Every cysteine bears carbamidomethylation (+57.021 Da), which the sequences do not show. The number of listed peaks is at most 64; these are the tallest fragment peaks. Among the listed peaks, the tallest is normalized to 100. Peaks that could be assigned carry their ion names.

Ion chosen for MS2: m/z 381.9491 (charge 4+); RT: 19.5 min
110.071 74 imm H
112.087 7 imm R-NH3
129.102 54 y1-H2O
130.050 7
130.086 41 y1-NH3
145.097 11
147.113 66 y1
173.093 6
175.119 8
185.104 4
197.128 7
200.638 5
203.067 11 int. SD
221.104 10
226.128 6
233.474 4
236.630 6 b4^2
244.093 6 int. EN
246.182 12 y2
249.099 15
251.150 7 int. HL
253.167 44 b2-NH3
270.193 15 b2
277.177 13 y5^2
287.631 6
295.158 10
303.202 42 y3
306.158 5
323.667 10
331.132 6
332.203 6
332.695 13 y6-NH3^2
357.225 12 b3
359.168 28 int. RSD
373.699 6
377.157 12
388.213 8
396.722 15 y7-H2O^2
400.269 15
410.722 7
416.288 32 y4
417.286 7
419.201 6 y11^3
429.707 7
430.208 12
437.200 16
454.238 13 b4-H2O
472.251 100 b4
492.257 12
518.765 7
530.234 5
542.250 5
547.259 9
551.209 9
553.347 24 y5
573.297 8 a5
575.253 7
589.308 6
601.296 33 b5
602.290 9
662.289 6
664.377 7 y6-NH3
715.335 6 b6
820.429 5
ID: LRSDENEQHLGVK (confident)
Chemical formula: C63H105N21O23
Calculated mass: 1523.7692 Da
Precursor mass error: -1.3 ppm
Intensity explained: 70%
Protein match: Mannan-binding lectin serine protease 1 (MASP1, P48740)
Observed mass: 1523.767 Da
Order not fixed by the main ion series: L1-R2, E7-Q8

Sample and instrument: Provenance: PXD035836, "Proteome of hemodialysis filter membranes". The analysed material came from Homo sapiens. Proteins adsorbed to used hemodialysis filter membranes from end-stage renal disease patients were eluted with a chaotropic buffer and characterised by shotgun proteomics to define a core membrane-bound proteome. The design covers inter-patient variability (one dialyzer per patient, helixone versus standard polysulfone membranes) and intra-patient stability (four dialyzers of one patient over 10 days). Digested with trypsin. Fragmentation used: HCD.